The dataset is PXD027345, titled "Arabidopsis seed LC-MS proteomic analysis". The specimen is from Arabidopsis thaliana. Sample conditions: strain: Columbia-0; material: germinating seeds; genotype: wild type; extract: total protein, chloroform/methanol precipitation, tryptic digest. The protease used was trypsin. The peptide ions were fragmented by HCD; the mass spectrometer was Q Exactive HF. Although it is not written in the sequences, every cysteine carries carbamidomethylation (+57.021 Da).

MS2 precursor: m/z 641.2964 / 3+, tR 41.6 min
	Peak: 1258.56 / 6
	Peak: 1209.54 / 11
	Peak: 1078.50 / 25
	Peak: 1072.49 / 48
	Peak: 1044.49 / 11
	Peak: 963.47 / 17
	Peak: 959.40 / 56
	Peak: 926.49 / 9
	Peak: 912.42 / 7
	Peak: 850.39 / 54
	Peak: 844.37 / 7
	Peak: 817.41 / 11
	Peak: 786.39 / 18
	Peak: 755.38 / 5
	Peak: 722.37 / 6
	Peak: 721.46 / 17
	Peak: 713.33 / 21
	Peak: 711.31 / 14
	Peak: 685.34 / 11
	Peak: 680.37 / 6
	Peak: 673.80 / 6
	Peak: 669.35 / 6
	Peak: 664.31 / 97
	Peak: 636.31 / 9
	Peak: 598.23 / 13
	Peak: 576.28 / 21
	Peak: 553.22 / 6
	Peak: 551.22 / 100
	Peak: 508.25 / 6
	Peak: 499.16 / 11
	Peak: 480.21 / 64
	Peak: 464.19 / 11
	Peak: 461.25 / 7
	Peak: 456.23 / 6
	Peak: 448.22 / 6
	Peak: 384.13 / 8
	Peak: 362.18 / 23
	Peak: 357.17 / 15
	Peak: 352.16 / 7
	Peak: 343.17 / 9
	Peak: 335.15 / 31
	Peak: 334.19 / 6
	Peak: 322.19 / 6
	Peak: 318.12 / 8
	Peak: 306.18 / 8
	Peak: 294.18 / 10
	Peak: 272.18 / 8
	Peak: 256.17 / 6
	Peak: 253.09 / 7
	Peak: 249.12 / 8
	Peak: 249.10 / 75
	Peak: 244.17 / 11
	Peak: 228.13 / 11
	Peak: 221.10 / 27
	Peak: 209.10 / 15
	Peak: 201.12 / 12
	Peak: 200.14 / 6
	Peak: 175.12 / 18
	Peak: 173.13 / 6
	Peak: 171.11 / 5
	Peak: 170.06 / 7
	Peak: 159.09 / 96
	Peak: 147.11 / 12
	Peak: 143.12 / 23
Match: [Gln->pyro-Glu]-QHIVDHMDLWLSECR, 99%
Mods: cyclisation to pyroglutamate on the N-terminus | Molecular formula: C83H124N24O25S2 | Monoisotopic mass: 1920.8611 Da | Intensity explained: 76% | Stretches of unproven order: Q1-H2
Assigned peaks: 551.22 is y4, 664.31 is y5, 159.09 is W immonium, 249.10 is b2, 480.21 is b8 2+, 959.40 is b8, 850.39 is y6, 1072.49 is b9, 335.15 is y2, 221.10 is a2, 1078.50 is y8, 362.18 is b3, 713.33 is b6, 576.28 is b5, 175.12 is y1, 963.47 is y7, 357.17 is b6 2+, 201.12 is internal-LS, 499.16 is internal-DHMD, 464.19 is y3, 685.34 is a6, 1209.54 is y9, 1044.49 is a9, 318.12 is y2-NH3, 384.13 is internal-DHM, 844.37 is b7, 253.09 is internal-DH, 352.16 is internal-VDH, 461.25 is b4, 173.13 is internal-LS-CO, 334.19 is a3, 1258.56 is b10, 673.80 is y10 2+